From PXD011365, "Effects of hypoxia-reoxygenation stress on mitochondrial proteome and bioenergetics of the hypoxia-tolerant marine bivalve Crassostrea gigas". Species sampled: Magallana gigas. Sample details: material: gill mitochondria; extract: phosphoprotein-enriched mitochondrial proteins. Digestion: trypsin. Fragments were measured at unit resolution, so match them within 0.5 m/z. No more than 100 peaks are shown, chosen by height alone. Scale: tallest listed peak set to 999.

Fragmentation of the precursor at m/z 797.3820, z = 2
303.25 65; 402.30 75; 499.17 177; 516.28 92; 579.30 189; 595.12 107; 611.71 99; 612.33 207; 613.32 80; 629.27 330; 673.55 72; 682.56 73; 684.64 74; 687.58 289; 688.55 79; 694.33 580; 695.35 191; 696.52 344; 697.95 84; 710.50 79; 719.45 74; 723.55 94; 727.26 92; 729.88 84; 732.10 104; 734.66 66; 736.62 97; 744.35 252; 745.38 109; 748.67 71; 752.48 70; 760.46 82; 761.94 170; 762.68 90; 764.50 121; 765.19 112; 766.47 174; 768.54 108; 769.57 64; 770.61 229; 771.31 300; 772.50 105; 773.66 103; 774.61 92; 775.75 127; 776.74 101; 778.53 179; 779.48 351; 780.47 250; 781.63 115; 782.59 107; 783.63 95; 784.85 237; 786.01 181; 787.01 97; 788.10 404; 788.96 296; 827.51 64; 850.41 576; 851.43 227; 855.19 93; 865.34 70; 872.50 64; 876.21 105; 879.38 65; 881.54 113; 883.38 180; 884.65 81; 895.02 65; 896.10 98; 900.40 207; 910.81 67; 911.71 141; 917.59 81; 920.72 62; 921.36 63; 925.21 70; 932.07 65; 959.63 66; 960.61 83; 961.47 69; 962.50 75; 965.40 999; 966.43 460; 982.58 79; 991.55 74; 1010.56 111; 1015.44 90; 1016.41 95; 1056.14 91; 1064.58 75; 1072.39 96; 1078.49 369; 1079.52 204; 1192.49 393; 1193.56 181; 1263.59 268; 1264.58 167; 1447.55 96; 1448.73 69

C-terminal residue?
That is lysine (K).

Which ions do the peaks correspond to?
y5 (579.30), y6 (694.33), y8 (850.41), y9 (965.40), y10 (1078.49), y11 (1192.49), y12 (1263.59), y13++ (696.52), y14++ (732.10), b4 (402.30), b5 (516.28), b6 (629.27), b7 (744.35), b9 (900.40), b10 (1015.44), b14 (1447.55), b5-NH3 (499.17), b6-NH3 (612.33), b7-NH3 (727.26), b9-NH3 (883.38), a9 (872.50), precursor-H2O++ (788.10), b6-NH3 iso1 (613.32), y6 iso1 (695.35), b7 iso1 (745.38), y8 iso1 (851.43), y9 iso1 (966.43), y10 iso1 (1079.52), y11 iso1 (1193.56), y12 iso1 (1264.58), b14 iso1 (1448.73)

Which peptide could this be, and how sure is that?
MAQANLDGVDFEGVK
Probability: 99%
Also possible: none in contention